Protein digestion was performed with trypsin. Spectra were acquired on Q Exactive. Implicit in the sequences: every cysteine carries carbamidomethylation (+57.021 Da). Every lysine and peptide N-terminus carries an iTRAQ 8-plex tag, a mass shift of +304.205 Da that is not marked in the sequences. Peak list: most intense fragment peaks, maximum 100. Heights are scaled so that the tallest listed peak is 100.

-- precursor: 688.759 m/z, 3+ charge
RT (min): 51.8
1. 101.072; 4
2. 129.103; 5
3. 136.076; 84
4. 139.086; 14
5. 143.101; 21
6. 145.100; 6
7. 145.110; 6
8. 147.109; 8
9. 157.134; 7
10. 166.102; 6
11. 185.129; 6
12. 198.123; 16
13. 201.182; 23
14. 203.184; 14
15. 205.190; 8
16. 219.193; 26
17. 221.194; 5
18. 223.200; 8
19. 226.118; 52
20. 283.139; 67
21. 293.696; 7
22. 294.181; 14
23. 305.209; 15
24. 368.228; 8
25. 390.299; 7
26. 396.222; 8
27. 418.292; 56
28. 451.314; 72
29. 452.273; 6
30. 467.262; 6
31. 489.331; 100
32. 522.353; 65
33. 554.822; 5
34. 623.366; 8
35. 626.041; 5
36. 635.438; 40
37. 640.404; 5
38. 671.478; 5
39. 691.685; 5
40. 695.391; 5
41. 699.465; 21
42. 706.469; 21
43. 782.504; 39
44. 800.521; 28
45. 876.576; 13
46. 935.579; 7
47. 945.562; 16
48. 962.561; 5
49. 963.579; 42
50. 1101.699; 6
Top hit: LAPITYPQGLALAK, 99%
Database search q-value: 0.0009
Annotated peaks:
b2: 489.331
imm Y: 136.076
y1: 451.314
int PQG: 283.139
y2: 522.353
b1: 418.292
int PQ: 226.118
b6: 963.579
y3: 635.438
b5-H2O: 782.504
b5: 800.521
b4: 699.465
y4: 706.469
int PQ-CO: 198.123
b6-H2O: 945.562
cleaved tag: 305.209
y6: 876.576
int PQGL: 396.222
a6: 935.579
int LA-CO: 157.134
a1: 390.299
int PQGLA: 467.262
int LA: 185.129
y8: 1101.699
imm Q: 101.072